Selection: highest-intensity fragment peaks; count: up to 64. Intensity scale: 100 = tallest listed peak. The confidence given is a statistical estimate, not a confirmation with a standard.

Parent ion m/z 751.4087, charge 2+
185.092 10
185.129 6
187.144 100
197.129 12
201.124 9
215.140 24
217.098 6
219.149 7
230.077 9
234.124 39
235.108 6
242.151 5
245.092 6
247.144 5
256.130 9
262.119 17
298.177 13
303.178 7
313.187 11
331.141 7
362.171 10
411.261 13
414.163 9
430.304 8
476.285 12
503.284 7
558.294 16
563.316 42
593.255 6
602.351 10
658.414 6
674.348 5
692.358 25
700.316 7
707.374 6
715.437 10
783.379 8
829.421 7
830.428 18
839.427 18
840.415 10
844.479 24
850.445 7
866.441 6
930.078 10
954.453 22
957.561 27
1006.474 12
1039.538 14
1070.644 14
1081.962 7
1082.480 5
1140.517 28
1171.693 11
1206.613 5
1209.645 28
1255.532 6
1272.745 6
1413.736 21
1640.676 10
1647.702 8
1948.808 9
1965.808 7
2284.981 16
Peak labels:
503.28	y4+
602.35	y5+ +V
715.44	y6+ +I
844.48	y7+ +E
957.56	y8+ +L
1070.64	y9+ +L
1171.69	y10+ +T
1272.75	y11+ +T
230.08	b2+ +ND
414.16	b4-H2O+
Sequences that fit: {"NDTTLLEIVENLK": 0.90}
Modifications: none; Chemical formula: C65H112N16O24; Explained intensity: 15%; Backbone bonds with an ion: 8 of 12; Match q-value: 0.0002; Source protein: NAD-specific glutamate dehydrogenase (GDH2, P33327); Measured neutral mass: 1500.803 Da; Residues the ladder does not order: N1-D2, E10-K13

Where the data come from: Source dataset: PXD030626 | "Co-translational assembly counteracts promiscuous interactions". Material from Saccharomyces cerevisiae was analysed. Recorded for this sample: material: affinity pull-down eluate. Peptides were produced with trypsin as the protease. MS instrument: Orbitrap Fusion Lumos. The peak lists were processed by MaxQuant, which moves fragments of known charge to their 1+ m/z.